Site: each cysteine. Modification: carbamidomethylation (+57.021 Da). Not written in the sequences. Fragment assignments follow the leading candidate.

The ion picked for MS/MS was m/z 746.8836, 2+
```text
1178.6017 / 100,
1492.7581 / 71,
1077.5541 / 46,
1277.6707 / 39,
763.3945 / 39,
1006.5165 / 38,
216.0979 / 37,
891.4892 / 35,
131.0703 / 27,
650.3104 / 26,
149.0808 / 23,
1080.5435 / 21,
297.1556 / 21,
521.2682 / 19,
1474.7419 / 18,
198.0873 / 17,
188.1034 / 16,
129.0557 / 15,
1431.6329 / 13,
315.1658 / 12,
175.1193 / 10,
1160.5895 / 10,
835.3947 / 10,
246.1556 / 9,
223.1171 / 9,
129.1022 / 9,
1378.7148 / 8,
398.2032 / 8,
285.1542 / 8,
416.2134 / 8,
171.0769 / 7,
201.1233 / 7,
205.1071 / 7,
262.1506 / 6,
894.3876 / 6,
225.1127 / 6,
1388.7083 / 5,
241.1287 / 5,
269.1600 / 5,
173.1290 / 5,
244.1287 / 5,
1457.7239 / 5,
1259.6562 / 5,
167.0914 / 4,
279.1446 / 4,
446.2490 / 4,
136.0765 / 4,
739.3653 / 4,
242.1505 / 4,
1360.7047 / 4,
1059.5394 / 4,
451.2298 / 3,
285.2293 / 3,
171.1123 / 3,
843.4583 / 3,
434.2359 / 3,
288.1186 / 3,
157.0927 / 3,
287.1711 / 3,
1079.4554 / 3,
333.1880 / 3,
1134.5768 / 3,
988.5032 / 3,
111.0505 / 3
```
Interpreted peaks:
mz,ion
1178.60,y11
1492.76,precursor
1077.55,y10
1277.67,y12
763.39,y7
1006.52,y9
216.10,b2
891.49,y8
650.31,y6
297.16,b3-H2O
521.27,y5
198.09,b2-H2O
188.10,a2
315.17,b3
175.12,y1
1160.59,b11
1378.71,y13
398.20,b4-H2O
416.21,b4
201.12,int(TV)
262.15,y2
173.13,int(TV-CO)
244.13,int(DK)
1259.66,y12-H2O
446.25,y8 2+
1360.70,y13-H2O
1059.54,b10
843.46,b8
434.24,y4
288.12,int(TAD)
287.17,a3
333.19,y3
988.50,y9-H2O
Call: NTVTADKLESTASR - 0.99
Modified residues: none; Chemical formula: C60H105N19O25; Theoretical neutral mass: 1491.7529 Da; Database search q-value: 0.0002; From protein: 60S ribosomal protein L27 (LOC112285876, A9TFR5); Residues: 93-106; Stretches of unproven order: none

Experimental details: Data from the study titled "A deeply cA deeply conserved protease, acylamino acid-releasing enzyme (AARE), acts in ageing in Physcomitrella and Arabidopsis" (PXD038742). Recorded for this sample: organism: Physcomitrella patens. The peptides come from proteins digested with trypsin. Which instrument? Q Exactive.